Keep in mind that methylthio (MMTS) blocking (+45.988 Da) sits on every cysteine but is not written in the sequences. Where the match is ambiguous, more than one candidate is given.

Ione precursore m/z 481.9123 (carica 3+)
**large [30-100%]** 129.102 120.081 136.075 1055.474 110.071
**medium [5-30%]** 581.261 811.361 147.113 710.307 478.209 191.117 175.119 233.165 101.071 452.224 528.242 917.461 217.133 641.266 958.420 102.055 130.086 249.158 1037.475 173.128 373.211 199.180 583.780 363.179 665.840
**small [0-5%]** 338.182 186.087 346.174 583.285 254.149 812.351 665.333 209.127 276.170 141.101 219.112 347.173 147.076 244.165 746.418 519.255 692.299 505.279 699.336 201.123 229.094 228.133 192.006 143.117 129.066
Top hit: LFKPFTEENYR
Probability correct: 0.99
Modified residues: none
Precursor error: -3.0 ppm
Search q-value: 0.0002
Protein match: E3 ubiquitin-protein ligase UBR1 (UBR1, P19812)
Order taken from the database: L1-K3
Peaks accounted for: [(120.08, "imm F"), (136.08, "imm Y"), (1055.47, "y8"), (581.26, "y4"), (811.36, "y6"), (710.31, "y5"), (175.12, "y1"), (233.17, "a2"), (452.22, "y3"), (528.24, "y8++"), (958.42, "y7"), (102.06, "imm E"), (1037.48, "y8-H2O"), (583.78, "y9-NH3++"), (338.18, "y2"), (346.17, "internal PFT"), (583.29, "y9-H2O++"), (276.17, "internal FK"), (692.30, "y5-H2O")]

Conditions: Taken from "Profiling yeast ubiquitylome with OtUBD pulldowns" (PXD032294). The analysed material came from Saccharomyces cerevisiae. Experimental condition: material: whole cell lysate, affinity pulldown eluate; medium: YPD; time: mid-exponential phase. The peptides come from proteins digested with trypsin. Which instrument? Q Exactive.